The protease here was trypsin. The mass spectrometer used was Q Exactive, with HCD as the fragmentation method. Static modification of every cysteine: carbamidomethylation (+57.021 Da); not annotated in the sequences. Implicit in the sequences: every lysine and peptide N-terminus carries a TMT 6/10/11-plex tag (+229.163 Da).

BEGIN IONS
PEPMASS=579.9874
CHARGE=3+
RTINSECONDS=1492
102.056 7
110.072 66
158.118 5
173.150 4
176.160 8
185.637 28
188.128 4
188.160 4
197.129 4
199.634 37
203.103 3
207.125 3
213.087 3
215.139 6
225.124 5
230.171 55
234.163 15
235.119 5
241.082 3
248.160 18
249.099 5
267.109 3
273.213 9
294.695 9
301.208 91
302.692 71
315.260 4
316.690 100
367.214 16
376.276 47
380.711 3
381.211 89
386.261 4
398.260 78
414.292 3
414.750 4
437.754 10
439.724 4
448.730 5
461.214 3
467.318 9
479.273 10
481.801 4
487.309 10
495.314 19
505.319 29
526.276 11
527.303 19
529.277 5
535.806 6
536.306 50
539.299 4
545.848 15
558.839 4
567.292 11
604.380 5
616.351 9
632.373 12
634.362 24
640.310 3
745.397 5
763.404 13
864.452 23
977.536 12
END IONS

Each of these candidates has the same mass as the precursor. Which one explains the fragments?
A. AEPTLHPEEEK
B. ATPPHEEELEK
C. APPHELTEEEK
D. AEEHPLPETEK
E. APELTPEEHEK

Candidate C.

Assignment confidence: very high, 99%
Fragment annotation: y1 (376.276), y2 (505.319), y3 (634.362), y4 (763.404), y5 (864.452), y6 (977.536), b1 (301.208), b2 (398.260), b3 (495.314), b4 (632.373), b4^2 (316.690), b5^2 (381.211), b6^2 (437.754), y2-H2O (487.309), y3-H2O (616.351), y4-H2O (745.397), b7-H2O^2 (479.273), a1 (273.213), a3 (467.318), a4 (604.380), internal LT-H2O (197.129), internal PH-CO (207.125), internal LT (215.139), internal PH (235.119), internal HE-H2O (249.099), internal HE (267.109), internal PPHE (461.214), imm. E (102.056), imm. H (110.072), cleaved tag (230.171)